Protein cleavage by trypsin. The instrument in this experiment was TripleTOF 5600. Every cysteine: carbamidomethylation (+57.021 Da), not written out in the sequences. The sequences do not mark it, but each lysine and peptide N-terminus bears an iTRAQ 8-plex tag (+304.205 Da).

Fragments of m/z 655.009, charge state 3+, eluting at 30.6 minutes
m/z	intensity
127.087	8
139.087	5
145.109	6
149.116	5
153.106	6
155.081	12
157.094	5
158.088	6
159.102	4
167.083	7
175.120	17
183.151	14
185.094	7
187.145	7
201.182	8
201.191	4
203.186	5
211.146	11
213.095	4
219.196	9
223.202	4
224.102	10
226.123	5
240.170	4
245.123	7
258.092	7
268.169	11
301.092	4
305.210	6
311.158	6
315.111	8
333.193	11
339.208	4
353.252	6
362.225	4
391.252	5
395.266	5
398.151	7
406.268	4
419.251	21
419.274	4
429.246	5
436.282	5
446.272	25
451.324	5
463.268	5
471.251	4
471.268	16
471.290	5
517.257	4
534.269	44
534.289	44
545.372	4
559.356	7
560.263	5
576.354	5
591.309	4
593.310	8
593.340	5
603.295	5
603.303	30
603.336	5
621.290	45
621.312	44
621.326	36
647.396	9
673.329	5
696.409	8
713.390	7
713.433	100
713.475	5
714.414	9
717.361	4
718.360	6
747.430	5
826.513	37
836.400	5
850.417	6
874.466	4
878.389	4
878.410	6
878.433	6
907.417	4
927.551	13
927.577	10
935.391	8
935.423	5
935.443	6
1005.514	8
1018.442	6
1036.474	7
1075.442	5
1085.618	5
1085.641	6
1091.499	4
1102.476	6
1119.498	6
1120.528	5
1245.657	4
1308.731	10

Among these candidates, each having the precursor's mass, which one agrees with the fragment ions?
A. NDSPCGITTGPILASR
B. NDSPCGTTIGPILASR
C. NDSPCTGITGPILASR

It's B: NDSPCGTTIGPILASR.

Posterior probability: 0.99
Marked peaks: 127.087 is internal-GP-28; 155.081 is internal-GP; 175.120 is y1; 183.151 is internal-PI-28; 211.146 is internal-PI; 245.123 is y2-17; 258.092 is internal-PC; 305.210 is tag ion; 315.111 is internal-PCG; 333.193 is y3; 395.266 is internal-PILA; 419.251 is b1; 429.246 is y4-17; 446.272 is y4; 517.257 is b2-17; 534.289 is b2; 559.356 is y5; 593.310 is a3; 603.303 is b3-18; 621.312 is b3; 696.409 is y7-17; 713.433 is y7; 718.360 is b4; 826.513 is y8; 878.389 is b5; 927.551 is y9; 935.423 is b6; 1018.442 is b7-18; 1036.474 is b7; 1085.641 is y11; 1119.498 is b8-18; 1245.657 is y12